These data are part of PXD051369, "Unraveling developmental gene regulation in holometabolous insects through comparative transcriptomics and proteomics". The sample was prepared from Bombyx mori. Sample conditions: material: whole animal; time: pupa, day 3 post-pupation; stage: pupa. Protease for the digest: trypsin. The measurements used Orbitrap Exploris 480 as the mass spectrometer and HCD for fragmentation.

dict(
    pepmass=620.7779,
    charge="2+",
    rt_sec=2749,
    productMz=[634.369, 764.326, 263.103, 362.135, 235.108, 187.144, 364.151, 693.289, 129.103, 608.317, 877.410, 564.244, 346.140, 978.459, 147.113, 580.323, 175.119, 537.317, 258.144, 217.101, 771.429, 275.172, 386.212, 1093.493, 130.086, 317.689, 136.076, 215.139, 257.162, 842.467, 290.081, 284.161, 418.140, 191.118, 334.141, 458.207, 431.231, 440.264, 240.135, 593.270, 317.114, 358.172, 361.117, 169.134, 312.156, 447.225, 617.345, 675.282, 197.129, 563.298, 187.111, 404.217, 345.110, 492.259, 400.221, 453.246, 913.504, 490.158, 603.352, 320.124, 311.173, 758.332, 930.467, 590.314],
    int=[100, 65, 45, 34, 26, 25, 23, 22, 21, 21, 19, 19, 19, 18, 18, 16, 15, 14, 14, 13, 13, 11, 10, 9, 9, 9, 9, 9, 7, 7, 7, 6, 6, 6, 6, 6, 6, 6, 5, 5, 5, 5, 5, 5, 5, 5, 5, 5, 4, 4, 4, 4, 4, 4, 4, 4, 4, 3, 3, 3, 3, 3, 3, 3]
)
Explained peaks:
129.103 y1-H2O
130.086 y1-NH3
147.113 y1
187.144 internal TL-CO
197.129 internal TL-H2O
215.139 internal TL
235.108 a2
257.162 y2-H2O
258.144 y2-NH3
263.103 b2
275.172 y2
290.081 internal EC(cam)
346.140 b3-H2O
361.117 internal AEC(cam)
364.151 b3
404.217 y3
418.140 internal C(cam)EQ
490.158 internal AEC(cam)E
564.244 y4
675.282 y5-H2O
693.289 y5
764.326 y6
877.410 y7
978.459 y8
1093.493 y9
Best hit: FDTLAEC(cam)EQK
How sure: almost certain
Modified residues: carbamidomethylation on C7; Molecular formula: C52H81N13O20S; Calculated monoisotopic mass: 1239.5442 Da; Share of listed intensity explained: 52%; Bonds covered: 9 of 9; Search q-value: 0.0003; Neutral mass: 1239.541 Da; Stretches of unproven order: none